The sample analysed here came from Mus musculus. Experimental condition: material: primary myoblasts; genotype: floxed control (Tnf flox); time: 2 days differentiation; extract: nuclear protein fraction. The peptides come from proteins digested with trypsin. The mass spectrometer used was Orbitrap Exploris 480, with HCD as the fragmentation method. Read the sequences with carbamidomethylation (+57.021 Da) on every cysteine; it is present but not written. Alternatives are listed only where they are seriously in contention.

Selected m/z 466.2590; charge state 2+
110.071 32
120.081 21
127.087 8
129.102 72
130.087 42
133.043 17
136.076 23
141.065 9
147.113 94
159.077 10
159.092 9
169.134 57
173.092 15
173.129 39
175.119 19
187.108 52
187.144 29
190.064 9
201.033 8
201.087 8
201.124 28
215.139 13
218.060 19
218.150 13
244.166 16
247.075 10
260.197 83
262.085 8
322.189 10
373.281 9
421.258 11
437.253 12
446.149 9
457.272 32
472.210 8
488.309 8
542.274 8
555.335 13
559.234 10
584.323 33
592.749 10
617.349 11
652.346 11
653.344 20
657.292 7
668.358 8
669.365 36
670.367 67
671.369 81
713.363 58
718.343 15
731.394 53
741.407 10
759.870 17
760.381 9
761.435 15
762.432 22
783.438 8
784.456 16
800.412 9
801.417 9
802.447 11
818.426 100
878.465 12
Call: LSNEDILK [confident]
Chemical formula: C40H70N10O15 | Monoisotopic mass: 930.5022 Da | Backbone bonds with an ion: 7 of 7 | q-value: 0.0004 | Observed mass: 930.503 Da
Fragment matches:
110.071 32 n/a
120.081 21 n/a
127.087 8 n/a
129.102 72 y1-H2O
130.087 42 y1-NH3
133.043 17 n/a
136.076 23 n/a
141.065 9 n/a
147.113 94 y1
159.077 10 n/a
159.092 9 n/a
169.134 57 n/a
173.092 15 n/a
173.129 39 a2
175.119 19 n/a
187.108 52 n/a
187.144 29 n/a
190.064 9 n/a
201.033 8 n/a
201.087 8 n/a
201.124 28 b2
215.139 13 n/a
218.060 19 n/a
218.150 13 n/a
244.166 16 n/a
247.075 10 n/a
260.197 83 y2
262.085 8 n/a
322.189 10 n/a
373.281 9 y3
421.258 11 n/a
437.253 12 n/a
446.149 9 SNED internal
457.272 32 n/a
472.210 8 n/a
488.309 8 y4
542.274 8 n/a
555.335 13 n/a
559.234 10 b5
584.323 33 n/a
592.749 10 n/a
617.349 11 y5
652.346 11 n/a
653.344 20 n/a
657.292 7 n/a
668.358 8 n/a
669.365 36 n/a
670.367 67 n/a
671.369 81 n/a
713.363 58 n/a
718.343 15 n/a
731.394 53 y6
741.407 10 n/a
759.870 17 n/a
760.381 9 n/a
761.435 15 n/a
762.432 22 n/a
783.438 8 n/a
784.456 16 n/a
800.412 9 y7-H2O
801.417 9 y7-H2O iso1
802.447 11 n/a
818.426 100 y7
878.465 12 n/a